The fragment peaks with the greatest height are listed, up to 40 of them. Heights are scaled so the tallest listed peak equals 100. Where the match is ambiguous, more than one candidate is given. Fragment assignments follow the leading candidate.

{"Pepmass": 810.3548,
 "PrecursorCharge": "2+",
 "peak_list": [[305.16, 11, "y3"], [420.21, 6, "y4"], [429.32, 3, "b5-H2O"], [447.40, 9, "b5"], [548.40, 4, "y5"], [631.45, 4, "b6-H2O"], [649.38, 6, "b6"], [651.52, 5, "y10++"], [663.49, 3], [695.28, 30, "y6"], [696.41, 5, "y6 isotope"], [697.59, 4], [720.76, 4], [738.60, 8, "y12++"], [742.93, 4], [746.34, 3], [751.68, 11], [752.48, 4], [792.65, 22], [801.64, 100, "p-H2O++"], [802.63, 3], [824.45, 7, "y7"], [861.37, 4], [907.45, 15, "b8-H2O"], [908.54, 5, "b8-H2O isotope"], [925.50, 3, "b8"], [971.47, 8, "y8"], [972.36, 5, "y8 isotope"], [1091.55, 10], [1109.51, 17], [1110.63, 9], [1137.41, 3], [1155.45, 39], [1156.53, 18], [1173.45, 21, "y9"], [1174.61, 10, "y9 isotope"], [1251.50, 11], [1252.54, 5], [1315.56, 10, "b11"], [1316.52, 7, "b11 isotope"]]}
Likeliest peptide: GSSSKW(ox)M(ox)EFQDSAK (good, 90%)
Calculated monoisotopic mass: 1618.6933 Da | Mass error: +1.1 ppm | Residues the ladder does not order: G1-S2, S12-K14

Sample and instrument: The sample was obtained from Arabidopsis thaliana. Recombinant protein incubated with ATP, separated by SDS-PAGE, in-gel tryptic digestion, LC-MS/MS on an LTQ Orbitrap. Sample details: material: recombinant phototropin2 protein. Enzymatic digestion was performed using trypsin. Spectra were acquired on LTQ Orbitrap. Fragment m/z values are accurate only to about 0.5.